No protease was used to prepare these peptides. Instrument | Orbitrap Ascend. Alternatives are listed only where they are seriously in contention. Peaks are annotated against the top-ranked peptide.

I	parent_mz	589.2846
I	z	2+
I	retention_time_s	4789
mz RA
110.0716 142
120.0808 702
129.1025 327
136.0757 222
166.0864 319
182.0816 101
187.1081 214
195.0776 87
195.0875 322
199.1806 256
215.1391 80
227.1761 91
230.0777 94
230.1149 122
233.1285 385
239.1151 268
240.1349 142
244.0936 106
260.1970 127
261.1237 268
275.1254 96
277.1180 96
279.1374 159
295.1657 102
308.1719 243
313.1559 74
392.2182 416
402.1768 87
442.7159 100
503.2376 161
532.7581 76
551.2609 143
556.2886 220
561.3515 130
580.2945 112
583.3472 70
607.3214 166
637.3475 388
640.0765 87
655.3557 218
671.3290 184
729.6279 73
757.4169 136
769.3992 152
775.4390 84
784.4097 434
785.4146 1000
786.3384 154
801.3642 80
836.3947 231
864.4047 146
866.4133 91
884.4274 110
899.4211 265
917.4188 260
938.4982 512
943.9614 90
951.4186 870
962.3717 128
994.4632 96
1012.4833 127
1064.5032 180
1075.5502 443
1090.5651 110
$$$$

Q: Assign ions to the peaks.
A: 166.0864 [y1], 195.0875 [b2], 308.1719 [b3], 556.2886 [b5], 655.3557 [b6], 769.3992 [b7], 884.4274 [b8], 442.7159 [b8++], 1012.4833 [b9], 277.1180 [y2-NH3], 637.3475 [b6-H2O], 866.4133 [b8-H2O], 110.0716 [H immonium], 120.0808 [F immonium]

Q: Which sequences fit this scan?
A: GHIFTVNDQF, probability 99%
Likely also present: HHIDPALPYI/2 at m/z 588.31, with 275.1254 [b2], 295.1657 [y2], 392.2182 [y3], 503.2376 [b4], 671.3290 [b6], 784.4097 [b7]